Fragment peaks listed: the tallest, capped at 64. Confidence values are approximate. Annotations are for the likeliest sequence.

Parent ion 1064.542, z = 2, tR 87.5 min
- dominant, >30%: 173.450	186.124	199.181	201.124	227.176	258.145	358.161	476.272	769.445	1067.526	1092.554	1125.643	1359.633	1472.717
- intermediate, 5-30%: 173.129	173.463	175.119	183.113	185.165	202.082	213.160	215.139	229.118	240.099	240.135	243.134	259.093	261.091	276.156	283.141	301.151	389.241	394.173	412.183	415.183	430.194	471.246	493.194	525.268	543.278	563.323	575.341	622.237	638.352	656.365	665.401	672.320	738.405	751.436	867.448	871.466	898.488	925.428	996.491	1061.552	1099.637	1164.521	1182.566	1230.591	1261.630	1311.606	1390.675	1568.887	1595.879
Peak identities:
y2 +EK: 276.156
y3 +L: 389.241
y4 +S: 476.272
y5 +V: 575.341
y6 +Y: 738.405
y7 +E: 867.448
y8 +E: 996.491
y9 +A: 1067.526
y10 +Y: 1230.591
y11 +E: 1359.633
y12 +I: 1472.717
b2 +LI: 227.176
b4 +ED: 471.246
b6 +GK: 656.365
b7 +I: 769.445
b8 +E: 898.488
b9 +Y: 1061.552
b11 +AE: 1261.630
b12 +E: 1390.675
y2-H2O: 258.145
y9-H2O++: 525.268
b6-H2O: 638.352
b7-H2O: 751.436
a2: 199.181
internal SL-CO: 173.129
internal SL-H2O: 183.113
internal GK: 186.124
internal SL: 201.124
internal IE-CO: 215.139
internal IE: 243.134
internal EE: 259.093
internal DGK: 301.151
internal IED: 358.161
internal IEDG: 415.183
internal EDGK: 430.194
internal EYAE: 493.194
Peptide: LIEDGKIEYAEEYVSLEK
Conf.: secure
Modified residues: none; Molecular formula: C96H150N20O34; Theoretical neutral mass: 2127.0623 Da; Share of listed intensity explained: 66%; Bonds covered: 13 of 17; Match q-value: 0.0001; From protein: Uncharacterized protein (HMPREF0397_2104, D5RFW9); Position in protein: 53-70; Precursor neutral mass: 2127.069 Da; Residues the ladder does not order: E3-D4, G5-K6, E17-K18

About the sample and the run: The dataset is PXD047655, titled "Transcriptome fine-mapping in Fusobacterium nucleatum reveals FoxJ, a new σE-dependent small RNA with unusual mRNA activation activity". Biological source: Fusobacterium nucleatum subsp. nucleatum ATCC 23726. Conditions of this sample: strain: ATCC 23726; material: cells; genome: NZ_CP028109.1. The digesting enzyme was trypsin. Instrument: Orbitrap Fusion, HCD.